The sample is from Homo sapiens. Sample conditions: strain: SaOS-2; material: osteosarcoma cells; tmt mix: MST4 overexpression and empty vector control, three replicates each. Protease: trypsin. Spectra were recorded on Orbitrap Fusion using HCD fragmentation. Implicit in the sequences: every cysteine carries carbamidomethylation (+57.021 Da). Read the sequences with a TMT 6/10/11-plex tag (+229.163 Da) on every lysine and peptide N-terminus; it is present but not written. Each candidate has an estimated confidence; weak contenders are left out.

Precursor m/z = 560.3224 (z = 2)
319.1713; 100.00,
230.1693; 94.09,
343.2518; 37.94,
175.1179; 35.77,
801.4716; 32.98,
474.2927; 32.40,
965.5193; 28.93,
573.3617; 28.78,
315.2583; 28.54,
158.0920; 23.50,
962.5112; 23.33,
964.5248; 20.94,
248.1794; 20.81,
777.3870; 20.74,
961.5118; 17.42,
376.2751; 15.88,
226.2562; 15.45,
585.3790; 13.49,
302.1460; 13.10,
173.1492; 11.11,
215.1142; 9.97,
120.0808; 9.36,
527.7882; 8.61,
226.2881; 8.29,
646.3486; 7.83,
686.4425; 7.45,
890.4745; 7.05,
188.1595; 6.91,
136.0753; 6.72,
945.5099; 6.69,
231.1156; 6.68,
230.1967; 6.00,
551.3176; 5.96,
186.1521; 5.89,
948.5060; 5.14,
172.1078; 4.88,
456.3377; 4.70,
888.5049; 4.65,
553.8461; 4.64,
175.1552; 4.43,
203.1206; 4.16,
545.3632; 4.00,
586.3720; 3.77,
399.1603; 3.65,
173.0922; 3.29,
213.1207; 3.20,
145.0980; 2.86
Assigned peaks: {"175.1179": "y1", "319.1713": "y3", "646.3486": "y6", "777.3870": "y7", "343.2518": "b1", "474.2927": "b2", "573.3617": "b3", "686.4425": "b4", "801.4716": "b5", "888.5049": "b6", "158.0920": "y1-NH3", "215.1142": "y2-NH3", "302.1460": "y3-NH3", "315.2583": "a1", "545.3632": "a3", "551.3176": "p-H2O 2+", "203.1206": "internal-MV-CO", "231.1156": "internal-MV", "230.1693": "tag ion"}
Call: IMVLDSGR (99%)
Chemical formula: C45[13C]4H87N12[15N]O14S | Theoretical neutral mass: 1118.6321 Da | Share of listed intensity explained: 65% | Bonds covered: 7 of 7 | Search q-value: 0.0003 | From protein: ATP-binding cassette sub-family C member 4 (ABCC4, O15439) | Location: 1244-1251 | Protein's organism: Homo sapiens